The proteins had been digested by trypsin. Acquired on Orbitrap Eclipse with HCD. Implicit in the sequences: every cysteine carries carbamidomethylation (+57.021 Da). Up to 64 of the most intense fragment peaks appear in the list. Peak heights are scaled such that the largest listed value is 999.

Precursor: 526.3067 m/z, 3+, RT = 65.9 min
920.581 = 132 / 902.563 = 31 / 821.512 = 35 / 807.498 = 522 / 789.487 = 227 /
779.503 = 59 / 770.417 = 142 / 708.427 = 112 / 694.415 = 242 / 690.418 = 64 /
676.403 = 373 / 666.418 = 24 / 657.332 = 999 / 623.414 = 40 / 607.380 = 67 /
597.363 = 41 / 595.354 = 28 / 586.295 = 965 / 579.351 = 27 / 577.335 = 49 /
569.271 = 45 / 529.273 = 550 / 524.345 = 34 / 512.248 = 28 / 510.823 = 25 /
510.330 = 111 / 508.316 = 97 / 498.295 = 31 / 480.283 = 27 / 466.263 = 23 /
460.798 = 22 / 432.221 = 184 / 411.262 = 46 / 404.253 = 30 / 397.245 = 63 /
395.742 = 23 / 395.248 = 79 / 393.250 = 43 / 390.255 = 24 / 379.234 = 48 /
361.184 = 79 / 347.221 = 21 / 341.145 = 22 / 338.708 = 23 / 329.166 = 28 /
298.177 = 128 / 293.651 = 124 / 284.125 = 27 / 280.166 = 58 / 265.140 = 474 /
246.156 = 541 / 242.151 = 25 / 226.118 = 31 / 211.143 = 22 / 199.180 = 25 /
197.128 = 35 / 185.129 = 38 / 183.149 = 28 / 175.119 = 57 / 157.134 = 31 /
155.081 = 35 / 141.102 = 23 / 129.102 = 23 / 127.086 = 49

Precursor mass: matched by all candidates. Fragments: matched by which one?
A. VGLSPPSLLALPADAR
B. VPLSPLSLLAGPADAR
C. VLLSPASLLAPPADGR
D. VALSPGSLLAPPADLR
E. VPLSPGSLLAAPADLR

Option B: VPLSPLSLLAGPADAR. Totals of matched b and y ions: 6 for A, 17 for B, 2 for C, 1 for D and 3 for E.

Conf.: 99%
Fragment ions:
175.119 → y1
246.156 → y2
361.184 → y3
432.221 → y4
529.273 → y5
265.140 → y5^2
586.295 → y6
293.651 → y6^2
657.332 → y7
329.166 → y7^2
770.417 → y8
197.128 → b2
397.245 → b4
607.380 → b6
694.415 → b7
807.498 → b8
920.581 → b9
512.248 → y5-NH3
569.271 → y6-NH3
379.234 → b4-H2O
676.403 → b7-H2O
789.487 → b8-H2O
902.563 → b9-H2O
666.418 → a7
779.503 → a8
127.086 → GP-CO internal
155.081 → GP internal
157.134 → LA-CO internal
183.149 → PL-CO internal
185.129 → LA internal
211.143 → PL internal
226.118 → AGP internal
242.151 → LAG internal
280.166 → PLS-H2O internal
284.125 → PAD internal
298.177 → PLS internal
341.145 → GPAD internal
411.262 → LSPL internal
508.316 → PLSPL internal
524.345 → PLSLL internal